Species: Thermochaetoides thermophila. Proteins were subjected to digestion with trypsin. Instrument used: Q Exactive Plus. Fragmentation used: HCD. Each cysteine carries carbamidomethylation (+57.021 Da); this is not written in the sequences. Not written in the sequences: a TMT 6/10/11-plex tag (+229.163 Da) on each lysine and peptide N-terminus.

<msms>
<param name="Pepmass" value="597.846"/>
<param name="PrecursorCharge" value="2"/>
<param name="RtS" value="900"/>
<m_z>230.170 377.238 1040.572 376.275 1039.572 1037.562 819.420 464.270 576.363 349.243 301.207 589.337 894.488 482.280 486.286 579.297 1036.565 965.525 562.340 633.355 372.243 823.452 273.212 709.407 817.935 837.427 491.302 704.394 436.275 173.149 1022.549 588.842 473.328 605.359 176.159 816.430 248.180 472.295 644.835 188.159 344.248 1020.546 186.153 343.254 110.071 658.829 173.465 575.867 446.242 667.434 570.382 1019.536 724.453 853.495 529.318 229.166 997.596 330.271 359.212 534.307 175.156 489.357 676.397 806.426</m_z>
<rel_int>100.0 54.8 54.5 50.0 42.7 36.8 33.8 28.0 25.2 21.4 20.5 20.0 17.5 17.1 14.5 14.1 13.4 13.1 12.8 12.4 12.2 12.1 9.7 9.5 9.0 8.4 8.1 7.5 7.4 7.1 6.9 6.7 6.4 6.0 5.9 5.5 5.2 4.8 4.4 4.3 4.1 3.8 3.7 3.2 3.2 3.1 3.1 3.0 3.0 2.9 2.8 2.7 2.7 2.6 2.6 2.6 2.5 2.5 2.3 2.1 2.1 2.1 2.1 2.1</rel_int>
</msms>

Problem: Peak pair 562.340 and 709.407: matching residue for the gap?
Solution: That is a gap of 147.067, so it matches phenylalanine (F) (residue mass 147.068).

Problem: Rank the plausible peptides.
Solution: AANFADK
Chance of being right: 0.99

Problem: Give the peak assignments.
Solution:
| m/z | ion |
|---|---|
| 230.170 | whole tag |
| 273.212 | a1 |
| 301.207 | b1 |
| 344.248 | a2 |
| 372.243 | b2 |
| 376.275 | y1 |
| 486.286 | b3 |
| 491.302 | y2 |
| 562.340 | y3 |
| 588.842 | p-H2O^2 |
| 589.337 | p-NH3^2 |
| 605.359 | a4 |
| 633.355 | b4 |
| 676.397 | a5 |
| 704.394 | b5 |
| 709.407 | y4 |
| 806.426 | y5-NH3 |
| 819.420 | b6 |
| 823.452 | y5 |
| 894.488 | y6 |

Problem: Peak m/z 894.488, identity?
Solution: That peak, m/z 894.488, is y6: the last 6 residues (ANFADK), charge 1+.

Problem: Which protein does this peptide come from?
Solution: Cation-transporting ATPase-like protein (CTHT_0032200, G0S4Z4, Chaetomium thermophilum), residues 987 to 993.

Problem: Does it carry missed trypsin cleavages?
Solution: Missed sites: 0.